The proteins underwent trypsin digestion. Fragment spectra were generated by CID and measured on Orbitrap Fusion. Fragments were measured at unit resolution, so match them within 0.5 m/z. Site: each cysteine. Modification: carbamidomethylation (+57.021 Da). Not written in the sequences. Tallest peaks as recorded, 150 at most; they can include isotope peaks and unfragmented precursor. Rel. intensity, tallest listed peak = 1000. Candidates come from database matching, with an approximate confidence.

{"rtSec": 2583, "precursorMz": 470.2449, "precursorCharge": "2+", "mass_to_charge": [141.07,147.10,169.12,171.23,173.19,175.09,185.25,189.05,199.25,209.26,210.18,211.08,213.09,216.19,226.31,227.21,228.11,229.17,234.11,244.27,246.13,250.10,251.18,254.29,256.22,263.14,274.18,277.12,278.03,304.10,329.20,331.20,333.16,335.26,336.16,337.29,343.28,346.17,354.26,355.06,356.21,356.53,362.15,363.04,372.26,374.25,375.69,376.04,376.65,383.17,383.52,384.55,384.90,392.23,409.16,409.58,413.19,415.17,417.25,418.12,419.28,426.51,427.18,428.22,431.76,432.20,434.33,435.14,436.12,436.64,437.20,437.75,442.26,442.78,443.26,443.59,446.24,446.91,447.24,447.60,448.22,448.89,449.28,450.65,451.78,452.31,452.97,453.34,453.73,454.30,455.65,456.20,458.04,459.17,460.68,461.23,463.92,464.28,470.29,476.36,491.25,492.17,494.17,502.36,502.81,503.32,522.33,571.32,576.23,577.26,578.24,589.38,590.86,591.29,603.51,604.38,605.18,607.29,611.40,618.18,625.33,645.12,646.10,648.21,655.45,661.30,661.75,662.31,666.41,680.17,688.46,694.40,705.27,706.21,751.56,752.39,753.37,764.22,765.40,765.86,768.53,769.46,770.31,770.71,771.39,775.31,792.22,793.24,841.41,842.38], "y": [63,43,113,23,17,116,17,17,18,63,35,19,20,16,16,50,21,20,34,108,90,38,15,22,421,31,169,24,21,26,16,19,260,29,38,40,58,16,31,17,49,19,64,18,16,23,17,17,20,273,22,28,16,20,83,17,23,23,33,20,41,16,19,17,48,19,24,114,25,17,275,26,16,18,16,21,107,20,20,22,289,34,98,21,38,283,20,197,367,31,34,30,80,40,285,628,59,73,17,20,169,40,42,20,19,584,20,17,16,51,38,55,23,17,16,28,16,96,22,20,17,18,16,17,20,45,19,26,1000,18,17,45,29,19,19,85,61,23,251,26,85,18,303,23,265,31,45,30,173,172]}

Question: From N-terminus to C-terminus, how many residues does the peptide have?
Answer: A total of 9 residues.

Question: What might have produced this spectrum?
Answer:
#1 SSVYGLSAR (almost certain, 99%)

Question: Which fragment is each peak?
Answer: y3 = 333.16, y4 = 446.24, y5 = 503.32, y6 = 666.41, y7^2 = 383.17, b3 = 274.18, b4 = 437.20, b5 = 494.17, b6 = 607.29, b7 = 694.40, b3-18 = 256.22, b4-18 = 419.28, b6-18 = 589.38, a2 = 147.10, a4 = 409.16, b2 or y1 = 175.09, y2 or a3 = 246.13, y7 or b8 = 765.40, prec-18^2 = 461.23